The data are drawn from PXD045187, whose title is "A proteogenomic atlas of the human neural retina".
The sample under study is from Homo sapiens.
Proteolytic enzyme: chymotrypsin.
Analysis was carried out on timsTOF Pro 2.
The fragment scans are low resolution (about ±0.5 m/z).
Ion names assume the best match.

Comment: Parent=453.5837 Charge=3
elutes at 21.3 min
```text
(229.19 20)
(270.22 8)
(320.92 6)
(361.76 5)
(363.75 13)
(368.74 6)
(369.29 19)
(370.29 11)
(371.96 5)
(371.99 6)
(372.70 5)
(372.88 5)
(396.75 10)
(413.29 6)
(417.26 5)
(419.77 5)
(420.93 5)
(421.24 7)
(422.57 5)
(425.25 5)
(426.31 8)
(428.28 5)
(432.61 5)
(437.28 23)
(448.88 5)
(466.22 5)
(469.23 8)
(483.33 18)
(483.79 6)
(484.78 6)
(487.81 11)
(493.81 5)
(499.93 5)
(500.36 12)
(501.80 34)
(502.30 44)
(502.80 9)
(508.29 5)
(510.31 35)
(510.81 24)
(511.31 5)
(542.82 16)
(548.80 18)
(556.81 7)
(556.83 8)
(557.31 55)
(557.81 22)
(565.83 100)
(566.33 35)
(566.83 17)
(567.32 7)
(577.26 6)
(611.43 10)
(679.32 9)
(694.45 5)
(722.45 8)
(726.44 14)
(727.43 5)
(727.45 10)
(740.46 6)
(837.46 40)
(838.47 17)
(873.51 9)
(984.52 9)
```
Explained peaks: y2 +PL = 229.19 | b2 +RL = 270.22 | b3 +V = 369.29 | b4 +G = 426.31 | b5 +G = 483.33 | b6 +K = 611.43 | b7 +D = 726.44 | b7(2+) = 363.75 | b8 +F = 873.51 | b8(2+) = 437.28 | b9(2+) +E = 501.80 | b10(2+) +Q = 565.83 | y4-17 = 469.23 | b9-18 = 984.52 | b7 M+1 = 727.43
Peptide matches:
1. RLVGGKDFEQPL (99%)
Molecular formula: C61H99N17O18
Precursor mass error: -4.5 ppm
Protein match: PDZ and LIM domain protein 1 (PDLIM1, O00151)
Neutral mass: 1357.729 Da
Stretches of unproven order: R1-L2, P11-L12